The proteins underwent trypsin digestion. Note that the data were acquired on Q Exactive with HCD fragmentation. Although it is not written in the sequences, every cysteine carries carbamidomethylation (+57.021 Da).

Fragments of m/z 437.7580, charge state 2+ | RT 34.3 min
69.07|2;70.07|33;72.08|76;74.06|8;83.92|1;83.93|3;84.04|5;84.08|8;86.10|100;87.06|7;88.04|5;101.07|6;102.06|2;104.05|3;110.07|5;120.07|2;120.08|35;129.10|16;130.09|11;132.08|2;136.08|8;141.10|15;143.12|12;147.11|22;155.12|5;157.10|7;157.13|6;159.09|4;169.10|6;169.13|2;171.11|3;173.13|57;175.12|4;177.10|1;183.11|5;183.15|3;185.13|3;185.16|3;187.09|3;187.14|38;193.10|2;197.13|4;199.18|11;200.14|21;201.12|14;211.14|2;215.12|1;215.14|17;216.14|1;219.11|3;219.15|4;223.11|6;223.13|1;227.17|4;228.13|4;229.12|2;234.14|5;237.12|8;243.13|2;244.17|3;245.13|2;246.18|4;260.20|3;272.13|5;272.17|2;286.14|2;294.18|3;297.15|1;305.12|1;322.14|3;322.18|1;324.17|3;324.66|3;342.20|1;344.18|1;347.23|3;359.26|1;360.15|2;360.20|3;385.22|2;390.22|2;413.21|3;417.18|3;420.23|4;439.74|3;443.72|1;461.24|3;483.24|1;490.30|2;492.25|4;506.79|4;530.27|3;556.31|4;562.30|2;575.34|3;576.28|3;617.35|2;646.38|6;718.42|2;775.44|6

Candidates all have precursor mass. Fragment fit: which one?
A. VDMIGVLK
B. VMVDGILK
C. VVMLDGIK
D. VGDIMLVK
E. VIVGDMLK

D fits best. Number of matched b and y ions: 4 for A, 3 for B, 3 for C, 8 for D and 3 for E.

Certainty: 99%
Annotation:
  147.11 y1+
  246.18 y2+
  359.26 y3+
  490.30 y4+
  718.42 y6+
  775.44 y7+
  157.10 b2+
  272.13 b3+
  130.09 y1-NH3+
  129.10 a2+
  286.14 int GDI
  417.18 int GDIM
  72.08 imm. V
  84.08 imm. K-NH3
  86.10 imm. L/I
  88.04 imm. D
  104.05 imm. M